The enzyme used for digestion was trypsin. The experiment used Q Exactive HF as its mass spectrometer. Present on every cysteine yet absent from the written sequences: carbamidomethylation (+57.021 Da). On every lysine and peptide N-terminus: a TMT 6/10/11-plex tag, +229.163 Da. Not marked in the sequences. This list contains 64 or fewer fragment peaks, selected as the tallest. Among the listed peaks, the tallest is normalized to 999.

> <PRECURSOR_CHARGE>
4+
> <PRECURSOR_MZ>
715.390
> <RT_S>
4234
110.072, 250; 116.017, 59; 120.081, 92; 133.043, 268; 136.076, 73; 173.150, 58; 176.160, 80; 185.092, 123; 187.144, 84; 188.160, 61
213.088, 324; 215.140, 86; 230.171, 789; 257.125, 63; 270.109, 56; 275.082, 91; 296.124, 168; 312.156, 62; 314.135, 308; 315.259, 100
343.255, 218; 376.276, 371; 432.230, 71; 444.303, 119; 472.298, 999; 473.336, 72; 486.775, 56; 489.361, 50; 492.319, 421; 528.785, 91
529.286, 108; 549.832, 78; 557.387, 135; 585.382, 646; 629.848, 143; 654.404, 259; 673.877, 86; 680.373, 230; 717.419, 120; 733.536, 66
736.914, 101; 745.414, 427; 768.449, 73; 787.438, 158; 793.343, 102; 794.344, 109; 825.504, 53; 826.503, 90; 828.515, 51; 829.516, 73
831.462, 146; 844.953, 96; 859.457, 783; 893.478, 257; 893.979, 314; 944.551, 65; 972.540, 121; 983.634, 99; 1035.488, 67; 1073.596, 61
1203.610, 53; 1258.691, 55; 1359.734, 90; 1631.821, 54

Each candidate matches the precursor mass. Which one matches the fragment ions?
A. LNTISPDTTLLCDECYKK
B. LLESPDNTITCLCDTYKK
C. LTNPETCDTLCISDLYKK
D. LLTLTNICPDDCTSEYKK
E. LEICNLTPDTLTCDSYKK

E
Counting the matched b and y ions gives 3 for A, 4 for B, 4 for C, 4 for D and 20 for E.

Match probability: 0.99
Fragment matches: 472.298 [b_2], 230.171 [tag ion], 859.457 [b_5], 585.382 [b_3], 745.414 [b_4], 492.319 [y_4++], 376.276 [y_1], 213.088 [internal-PD], 893.979 [y_11++ isotope], 314.135 [internal-TPD], 133.043 [C(cam) immonium], 893.478 [y_11++], 680.373 [y_7++], 343.255 [b_1], 296.124 [internal-TPD-H2O], 787.438 [y_9++], 831.462 [a_5], 629.848 [y_6++], 557.387 [a_3], 185.092 [internal-PD-CO], 972.540 [b_6], 717.419 [a_4], 444.303 [a_2], 736.914 [y_8++], 315.259 [a_1], 983.634 [y_4], 844.953 [y_10++], 275.082 [internal-CN], 1359.734 [y_7], 215.140 [internal-LT], 187.144 [internal-LT-CO], 549.832 [y_5++], 136.076 [Y immonium], 733.536 [y_2], 944.551 [a_6], 1073.596 [b_7], 1258.691 [y_6]